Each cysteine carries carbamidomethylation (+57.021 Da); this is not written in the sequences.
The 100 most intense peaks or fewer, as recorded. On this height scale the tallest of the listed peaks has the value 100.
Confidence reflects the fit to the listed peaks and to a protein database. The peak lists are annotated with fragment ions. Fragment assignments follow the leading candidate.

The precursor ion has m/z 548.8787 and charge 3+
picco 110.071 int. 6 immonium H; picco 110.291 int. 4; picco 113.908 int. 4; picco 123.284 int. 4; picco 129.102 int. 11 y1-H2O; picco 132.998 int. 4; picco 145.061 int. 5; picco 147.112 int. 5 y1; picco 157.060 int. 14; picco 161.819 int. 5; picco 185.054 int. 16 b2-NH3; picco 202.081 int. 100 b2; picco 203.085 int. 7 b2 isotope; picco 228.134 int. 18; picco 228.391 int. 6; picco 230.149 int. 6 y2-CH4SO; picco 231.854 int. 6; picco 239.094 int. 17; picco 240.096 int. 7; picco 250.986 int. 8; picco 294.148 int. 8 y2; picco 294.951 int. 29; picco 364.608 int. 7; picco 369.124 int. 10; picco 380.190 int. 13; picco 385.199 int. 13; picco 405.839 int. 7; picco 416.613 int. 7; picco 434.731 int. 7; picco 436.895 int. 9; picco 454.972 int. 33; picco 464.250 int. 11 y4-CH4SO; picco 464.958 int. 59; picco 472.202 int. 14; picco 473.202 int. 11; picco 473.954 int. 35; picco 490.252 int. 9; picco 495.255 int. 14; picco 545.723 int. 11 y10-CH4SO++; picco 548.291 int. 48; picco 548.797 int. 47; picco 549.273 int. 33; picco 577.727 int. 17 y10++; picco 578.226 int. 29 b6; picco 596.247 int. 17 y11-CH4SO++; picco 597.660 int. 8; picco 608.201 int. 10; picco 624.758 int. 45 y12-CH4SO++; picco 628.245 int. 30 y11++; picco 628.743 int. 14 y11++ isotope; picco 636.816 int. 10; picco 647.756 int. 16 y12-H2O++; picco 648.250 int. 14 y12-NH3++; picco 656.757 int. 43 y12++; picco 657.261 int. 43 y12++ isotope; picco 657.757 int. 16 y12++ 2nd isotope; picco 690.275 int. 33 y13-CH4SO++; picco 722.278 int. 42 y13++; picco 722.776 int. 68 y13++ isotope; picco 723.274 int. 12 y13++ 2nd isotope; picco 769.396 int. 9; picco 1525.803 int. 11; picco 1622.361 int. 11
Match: SNMGTSGDHDDSFM[Oxidation]K
Assignment confidence: high
Modified residues: oxidation on M14
Chemical formula: C64H97N19O28S2
Calculated mass: 1643.6192 Da
Mass error: -3.0 ppm
Observed mass: 1643.614 Da
Stretches of unproven order: S1-N2, G7-F13

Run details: organism=Homo sapiens. Digestion protease: trypsin. Dissociation method: HCD.